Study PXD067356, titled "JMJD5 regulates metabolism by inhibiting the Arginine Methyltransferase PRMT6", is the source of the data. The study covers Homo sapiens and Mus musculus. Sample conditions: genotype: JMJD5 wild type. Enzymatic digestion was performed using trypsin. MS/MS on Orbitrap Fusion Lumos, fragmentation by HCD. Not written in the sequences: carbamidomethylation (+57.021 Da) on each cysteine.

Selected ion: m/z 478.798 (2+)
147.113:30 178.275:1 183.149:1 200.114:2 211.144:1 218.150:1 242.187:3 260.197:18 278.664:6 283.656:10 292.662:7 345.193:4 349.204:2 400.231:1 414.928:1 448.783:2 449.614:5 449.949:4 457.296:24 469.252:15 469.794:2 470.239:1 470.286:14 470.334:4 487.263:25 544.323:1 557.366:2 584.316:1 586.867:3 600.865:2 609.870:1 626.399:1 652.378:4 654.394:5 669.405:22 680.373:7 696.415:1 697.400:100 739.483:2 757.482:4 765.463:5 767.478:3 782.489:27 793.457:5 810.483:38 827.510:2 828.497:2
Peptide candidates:
- (carb)-RSLSPLIK 0.85
PTMs: carbamylation on the N-terminus; Formula: C42H77N13O12; Monoisotopic mass: 955.5815 Da; Matched intensity: 81%; Bond coverage: 6 of 7; Observed mass: 955.581 Da; Residues the ladder does not order: S2-L3
Assigned peaks:
ion	m/z
b(6)	697.400
b(7)	810.483
y(1)	147.113
a(7)	782.489
b(4)	487.263
a(6)	669.405
y(2)	260.197
b(4)-H2O	469.252
prec-NH3++	470.286
b(5)-H2O++	283.656
b(6)-NH3	680.373
b(5)++	292.662
b(7)-NH3	793.457
y(4)	470.334
y(7)	757.482
y(2)-H2O	242.187
prec-H2O++	469.794
b(6)++	349.204
y(5)	557.366
b(1)	200.114
b(4)-NH3	470.239
b(3)	400.231
int(PL)	211.144
b(5)	584.316
int(PL-CO)	183.149